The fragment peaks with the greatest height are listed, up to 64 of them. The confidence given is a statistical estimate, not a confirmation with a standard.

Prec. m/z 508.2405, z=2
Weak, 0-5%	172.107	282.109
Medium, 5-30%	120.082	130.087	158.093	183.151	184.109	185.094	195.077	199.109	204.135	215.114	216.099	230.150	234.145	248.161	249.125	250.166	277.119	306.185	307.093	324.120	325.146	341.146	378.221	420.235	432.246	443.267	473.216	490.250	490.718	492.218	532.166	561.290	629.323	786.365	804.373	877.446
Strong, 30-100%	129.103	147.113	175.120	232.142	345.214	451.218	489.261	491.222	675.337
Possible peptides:
- NPENESPTK (secure, 99%)
Molecular formula: C41H66N12O18
Theoretical neutral mass: 1014.4618 Da
Intensity explained: 46%
Bonds covered: 8 of 8
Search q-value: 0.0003
Interpreted peaks:
129.103	y1-H2O
130.087	y1-NH3
147.113	y1
184.109	a2
195.077	b2-NH3
230.150	y2-H2O
248.161	y2
324.120	b3-NH3
341.146	b3
345.214	y3
432.246	y4
451.218	y8^2
561.290	y5
675.337	y6
786.365	y7-H2O
804.373	y7

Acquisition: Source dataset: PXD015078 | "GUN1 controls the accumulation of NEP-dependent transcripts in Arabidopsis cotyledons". Sample organism: Arabidopsis thaliana. Recorded for this sample: strain: Col-0; genotype: wild type; material: seedlings (cotyledons); treatment: none (no lincomycin); time: 6 days after sowing; extract: soluble protein fraction. Protease: trypsin. Measurements were performed with Q Exactive as the instrument.